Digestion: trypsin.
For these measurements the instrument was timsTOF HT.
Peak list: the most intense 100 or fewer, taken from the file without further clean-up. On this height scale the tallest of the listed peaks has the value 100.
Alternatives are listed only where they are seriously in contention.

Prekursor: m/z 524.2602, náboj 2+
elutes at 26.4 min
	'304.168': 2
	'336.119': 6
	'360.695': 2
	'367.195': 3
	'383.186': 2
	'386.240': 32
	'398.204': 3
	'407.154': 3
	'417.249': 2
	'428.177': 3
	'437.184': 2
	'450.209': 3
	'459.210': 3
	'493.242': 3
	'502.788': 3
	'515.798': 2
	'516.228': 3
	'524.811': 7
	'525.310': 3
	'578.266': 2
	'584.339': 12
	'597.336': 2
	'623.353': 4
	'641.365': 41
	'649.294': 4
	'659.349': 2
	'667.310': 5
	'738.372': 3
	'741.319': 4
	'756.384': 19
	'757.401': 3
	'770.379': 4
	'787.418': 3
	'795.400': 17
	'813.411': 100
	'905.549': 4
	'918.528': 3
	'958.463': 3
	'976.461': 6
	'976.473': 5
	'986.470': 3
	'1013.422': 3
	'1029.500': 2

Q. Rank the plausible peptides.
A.
1. AYGDGPTPAAK (99%)

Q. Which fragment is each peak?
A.
ion	m/z
y9	813.411
y7	641.365
y4	386.240
y8	756.384
y9-H2O	795.400
y6	584.339
internal YGD	336.119
y10	976.473
y7-H2O	623.353
b8-H2O	741.319
y10-H2O	958.463
y8-H2O	738.372
y9-H2O 2+	398.204
b4	407.154
internal PTPA	367.195

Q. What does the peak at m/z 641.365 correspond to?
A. At m/z 641.365: y7, corresponding to the last 7 residues (GPTPAAK), charge 1+.